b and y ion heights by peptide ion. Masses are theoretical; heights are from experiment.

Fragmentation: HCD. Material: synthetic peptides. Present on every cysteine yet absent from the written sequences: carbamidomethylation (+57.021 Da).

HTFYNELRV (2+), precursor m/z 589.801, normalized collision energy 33
118.09 8 y1
239.11 574 b2
274.19 29 y2
386.18 34 b3
387.27 267 y3
516.31 38 y4
531.26 347 b8 2+
549.25 21 b4
630.36 126 y5
663.29 21 b5
792.33 54 b6
793.42 346 y6
905.42 11 b7
940.49 999 y7
1041.54 895 y8

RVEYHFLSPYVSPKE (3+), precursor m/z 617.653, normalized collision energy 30
148.06 64 y1
187.11 13 y3 2+
256.18 5 b2
276.16 131 y2
343.17 999 b5 2+
373.21 454 y3
385.22 107 b3
410.22 211 y7 2+
416.71 823 b6 2+
453.73 47 y8 2+
460.24 258 y4
473.25 279 b7 2+
516.77 441 b8 2+
548.28 268 b4
559.31 96 y5
565.29 81 b9 2+
583.81 6 y10 2+
646.82 280 b10 2+
652.34 11 y11 2+
685.34 519 b5
696.36 103 b11 2+
722.37 84 y6
733.87 11 y12 2+
739.88 127 b12 2+
819.42 378 y7
832.41 79 b6
906.46 318 y8
945.49 92 b7
1019.54 155 y9
1032.53 150 b8
1166.61 65 y10
1292.64 9 b10

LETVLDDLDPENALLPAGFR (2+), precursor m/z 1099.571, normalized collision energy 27
175.12 28 y1
243.13 59 b2
322.19 13 y2
344.18 109 b3
379.21 52 y3
443.25 97 b4
450.25 18 y4
547.30 999 y5
556.33 53 b5
592.82 10 y11 2+
660.38 184 y6
671.36 51 b6
773.47 56 y7
786.39 65 b7
844.50 42 y8
878.45 7 y16 2+
899.47 35 b8
958.55 34 y9
978.51 7 y18 2+
1014.50 99 b9
1087.59 10 y10
1184.64 470 y11
1299.67 181 y12
1354.64 3 b12
1412.75 45 y13
1425.67 26 b13
1527.78 56 y14
1538.76 21 b14
1642.81 76 y15
1651.84 23 b15
1755.89 39 y16
1854.96 4 y17

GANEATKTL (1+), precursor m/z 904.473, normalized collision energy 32
129.07 35 b2
243.11 293 b3
361.24 583 y3
372.15 565 b4
443.19 458 b5
462.29 384 y4
533.33 201 y5
544.24 568 b6
662.37 57 y6
672.33 258 b7
773.38 999 b8
776.41 73 y7

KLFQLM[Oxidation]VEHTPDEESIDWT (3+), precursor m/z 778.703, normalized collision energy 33
120.07 691 y1
242.19 178 b2
306.14 649 y2
389.22 107 b6 2+
389.25 107 b3
421.17 63 y3
517.31 71 b4
571.80 141 b9 2+
622.33 275 b10 2+
630.40 146 b5
670.86 28 b11 2+
728.37 252 b12 2+
777.43 60 b6
792.89 427 b13 2+
857.41 504 b14 2+
876.50 67 b7
900.93 527 b15 2+
957.47 118 b16 2+
1014.98 999 b17 2+
1142.60 99 b9
1243.65 250 b10

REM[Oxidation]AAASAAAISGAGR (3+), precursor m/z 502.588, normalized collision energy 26
175.12 15 y1
224.12 9 y5 2+
232.14 26 y2
252.62 6 b4 2+
280.66 84 y6 2+
286.15 4 b2
288.13 58 b5 2+
303.18 39 y3
316.18 19 y7 2+
323.65 38 b6 2+
351.70 7 y8 2+
360.20 527 y4
367.17 70 b7 2+
402.69 244 b8 2+
438.21 541 b9 2+
447.23 999 y5
473.72 251 b10 2+
504.22 30 b4
530.27 45 b11 2+
560.32 542 y6
573.78 85 b12 2+
575.26 61 b5
631.35 379 y7
646.30 124 b6
702.39 181 y8
733.33 94 b7
773.43 35 y9
804.37 267 b8
860.46 22 y10
875.40 209 b9
946.44 429 b10

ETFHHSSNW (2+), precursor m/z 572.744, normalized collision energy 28
205.10 960 y1
231.10 181 b2
319.14 436 y2
326.65 10 b5 2+
370.16 33 b6 2+
378.17 15 b3
384.16 17 y6 2+
406.17 95 y3
413.68 99 b7 2+
457.70 196 y7 2+
470.70 999 b8 2+
493.20 61 y4
508.22 217 y8 2+
515.22 200 b4
630.26 243 y5
652.28 257 b5
739.32 183 b6
767.32 220 y6
826.35 209 b7
914.39 268 y7
940.39 620 b8
1015.44 32 y8